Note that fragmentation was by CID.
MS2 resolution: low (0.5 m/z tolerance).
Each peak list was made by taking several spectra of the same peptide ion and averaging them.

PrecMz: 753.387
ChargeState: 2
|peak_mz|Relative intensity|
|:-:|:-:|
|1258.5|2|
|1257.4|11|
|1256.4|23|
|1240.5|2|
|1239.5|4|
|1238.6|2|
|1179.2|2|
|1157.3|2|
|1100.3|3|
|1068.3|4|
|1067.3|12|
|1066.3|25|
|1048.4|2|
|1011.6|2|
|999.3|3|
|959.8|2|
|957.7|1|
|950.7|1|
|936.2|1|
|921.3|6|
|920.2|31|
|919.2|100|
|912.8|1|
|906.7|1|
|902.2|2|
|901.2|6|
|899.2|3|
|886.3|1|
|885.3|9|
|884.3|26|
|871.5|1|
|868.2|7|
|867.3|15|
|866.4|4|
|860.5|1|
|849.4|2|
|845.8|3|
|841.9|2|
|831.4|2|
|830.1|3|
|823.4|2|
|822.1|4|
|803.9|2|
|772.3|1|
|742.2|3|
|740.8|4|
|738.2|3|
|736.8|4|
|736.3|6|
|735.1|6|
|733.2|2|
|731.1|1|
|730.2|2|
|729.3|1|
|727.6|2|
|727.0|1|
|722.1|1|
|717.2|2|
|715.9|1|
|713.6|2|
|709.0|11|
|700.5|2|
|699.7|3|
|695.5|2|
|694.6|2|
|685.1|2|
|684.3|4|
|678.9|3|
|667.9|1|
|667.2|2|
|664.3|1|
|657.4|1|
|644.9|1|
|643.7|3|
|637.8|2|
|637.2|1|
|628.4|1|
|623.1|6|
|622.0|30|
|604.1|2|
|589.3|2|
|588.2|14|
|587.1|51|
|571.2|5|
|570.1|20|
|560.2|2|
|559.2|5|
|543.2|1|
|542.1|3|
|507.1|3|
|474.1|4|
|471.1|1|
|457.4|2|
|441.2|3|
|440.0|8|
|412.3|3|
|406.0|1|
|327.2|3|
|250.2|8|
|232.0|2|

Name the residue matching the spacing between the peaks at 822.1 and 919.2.
The distance between the peaks is 97.1, which fits the residue mass of proline (P), 97.1.

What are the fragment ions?
y5 (507.1), y6 +D (622.0), y7 +I (735.1), y8 +S (822.1), y9 +P (919.2), y10 +F (1066.3), b4 (440.0), b5 +F (587.1), b6 +P (684.3), b8 +SI (884.3), b9 +D (999.3), b10 +T (1100.3), b12 +GV (1256.4), y7-H2O (717.2), y9-H2O (901.2), b5-NH3 (570.1), b6-NH3 (667.2), b8-H2O (866.4), b8-NH3 (867.3), b12-NH3 (1239.5), a5 (559.2), b5-NH3 M+1 (571.2), b5 M+1 (588.2), y6 M+1 (623.1), b8-NH3 M+1 (868.2), b8 M+1 (885.3), y9-H2O M+1 (902.2), y9 M+1 (920.2), y10 M+1 (1067.3), b12-NH3 M+1 (1240.5), b12 M+1 (1257.4)

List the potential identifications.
{"VLNIFPSIDTGVC(+57.02)A": 0.99}

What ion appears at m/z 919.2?
The ion observed at m/z 919.2 is y9. It represents the last 9 residues (PSIDTGVCA), charge 1+.